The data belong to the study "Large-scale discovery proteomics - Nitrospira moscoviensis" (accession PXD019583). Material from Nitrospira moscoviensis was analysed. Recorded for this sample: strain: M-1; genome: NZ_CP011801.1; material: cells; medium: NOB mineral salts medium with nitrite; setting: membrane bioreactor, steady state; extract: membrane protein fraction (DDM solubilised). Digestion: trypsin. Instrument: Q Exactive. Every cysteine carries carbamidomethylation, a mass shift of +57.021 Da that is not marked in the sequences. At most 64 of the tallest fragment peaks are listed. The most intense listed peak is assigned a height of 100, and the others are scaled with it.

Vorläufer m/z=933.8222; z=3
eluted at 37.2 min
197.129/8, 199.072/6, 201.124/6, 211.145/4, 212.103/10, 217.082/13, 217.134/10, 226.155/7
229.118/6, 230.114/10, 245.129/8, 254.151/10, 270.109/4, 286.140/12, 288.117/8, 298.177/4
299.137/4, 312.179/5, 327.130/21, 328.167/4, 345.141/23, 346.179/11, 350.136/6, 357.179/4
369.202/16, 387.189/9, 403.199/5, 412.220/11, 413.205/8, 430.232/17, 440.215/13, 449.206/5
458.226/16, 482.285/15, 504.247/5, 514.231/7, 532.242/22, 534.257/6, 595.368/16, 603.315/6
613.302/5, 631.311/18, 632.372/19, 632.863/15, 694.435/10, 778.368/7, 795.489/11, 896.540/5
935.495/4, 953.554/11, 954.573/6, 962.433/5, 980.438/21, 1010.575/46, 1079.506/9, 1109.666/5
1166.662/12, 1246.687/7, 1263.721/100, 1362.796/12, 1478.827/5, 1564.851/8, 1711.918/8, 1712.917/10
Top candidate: GATDLPFTGEVFSDVPGVGGTTVIIGHR (confidence 0.99)
Mods: none; Calculated monoisotopic mass: 2798.4239 Da; Intensity explained: 80%; Backbone bonds with an ion: 17 of 27; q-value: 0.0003
What each peak is: 1263.72 y13, 1010.58 y10, 345.14 b4, 532.24 internal-PFTGE, 327.13 b4-H2O, 632.37 y13 2+, 631.31 internal-PFTGEV, 430.23 a5, 369.20 y3, 458.23 b5, 595.37 y5, 482.29 y4, 440.22 b5-H2O, 217.08 internal-TD, 286.14 internal-GEV, 1166.66 y12, 1362.80 y14, 346.18 internal-PFT, 795.49 y7, 953.55 y9, 254.15 internal-VPG, 217.13 internal-PF-CO, 212.10 b3-H2O, 230.11 b3, 1712.92 y17 isotope, 694.44 y6, 387.19 internal-TGEV, 197.13 internal-VP, 245.13 internal-PF, 1711.92 y17, 288.12 internal-ATD, 1564.85 y16, 1246.69 y13-NH3, 201.12 internal-TV, 199.07 internal-TD-H2O, 229.12 internal-DL, 350.14 internal-FSD, 403.20 internal-PFTG, 312.18 y2, 896.54 y8, 449.21 internal-VFSD, 270.11 internal-ATD-H2O, 211.15 internal-LP, 328.17 internal-PFT-H2O